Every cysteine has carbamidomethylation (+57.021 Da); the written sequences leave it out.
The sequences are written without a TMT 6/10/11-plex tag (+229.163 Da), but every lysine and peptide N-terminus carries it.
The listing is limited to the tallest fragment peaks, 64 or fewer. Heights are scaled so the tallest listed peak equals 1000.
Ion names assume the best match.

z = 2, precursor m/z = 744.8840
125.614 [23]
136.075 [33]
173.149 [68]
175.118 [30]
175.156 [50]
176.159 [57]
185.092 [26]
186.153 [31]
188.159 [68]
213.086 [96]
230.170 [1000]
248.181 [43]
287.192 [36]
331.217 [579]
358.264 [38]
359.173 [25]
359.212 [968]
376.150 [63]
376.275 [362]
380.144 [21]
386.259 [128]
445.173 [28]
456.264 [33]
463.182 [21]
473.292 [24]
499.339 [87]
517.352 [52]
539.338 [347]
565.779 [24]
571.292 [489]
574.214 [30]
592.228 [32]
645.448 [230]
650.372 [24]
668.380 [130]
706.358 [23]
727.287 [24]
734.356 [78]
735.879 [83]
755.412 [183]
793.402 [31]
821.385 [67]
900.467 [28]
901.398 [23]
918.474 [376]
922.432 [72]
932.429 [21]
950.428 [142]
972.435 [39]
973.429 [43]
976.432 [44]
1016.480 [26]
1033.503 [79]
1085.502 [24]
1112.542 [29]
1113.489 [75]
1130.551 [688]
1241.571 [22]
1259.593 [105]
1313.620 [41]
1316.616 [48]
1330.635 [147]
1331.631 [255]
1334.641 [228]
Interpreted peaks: y1 +K (376.28), y2 +Y (539.34), y3 +E (668.38), y4 +S (755.41), y5 +Y (918.47), y6 +D (1033.50), y7 +P (1130.55), y7++ (565.78), b1 +E (359.21), b2 +P (456.26), b3 +D (571.29), b4 +Y (734.36), b5 +S (821.39), b6 +E (950.43), b7 +Y (1113.49), y1-H2O (358.26), y3-H2O (650.37), y5-H2O (900.47), y6-NH3 (1016.48), y7-H2O (1112.54), a1 (331.22), a4 (706.36), a6 (922.43), a7 (1085.50), prec-H2O++ (735.88), int PD-CO (185.09), int PD (213.09), int PDY (376.15), int YSE (380.14), int PDYS (463.18), imm Y (136.08), tag ion (230.17)
Top candidate: EPDYSEYK
Certainty: 0.99
Elemental formula: C62[13C]8H103N11[15N]2O22
Mass error: -1.0 ppm
Explained intensity: 75%
Cleavages seen: 7 of 7
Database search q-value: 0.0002
Measured neutral mass: 1487.753 Da
Residues whose order the peaks leave open: none

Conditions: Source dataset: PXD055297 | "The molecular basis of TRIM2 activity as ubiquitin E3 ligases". Species in the dataset: Homo sapiens and Mus musculus. The study identifies ubiquitination substrates of the E3 ligase TRIM2 with ubiquitin-specific proximity labelling and TMT proteomics in transfected HEK293-T cells, maps TMEM106B ubiquitination sites and interactors, and profiles the full proteome of wild type versus TRIM2/TRIM3 double knockout mouse stem cell-derived neurons. Experimental condition: method: TMT isobaric labelling, high pH reversed-phase fractionation, nanoLC-MS/MS DDA; fraction: fraction 7. Proteins were cut into peptides with trypsin. MS/MS fragmentation: HCD.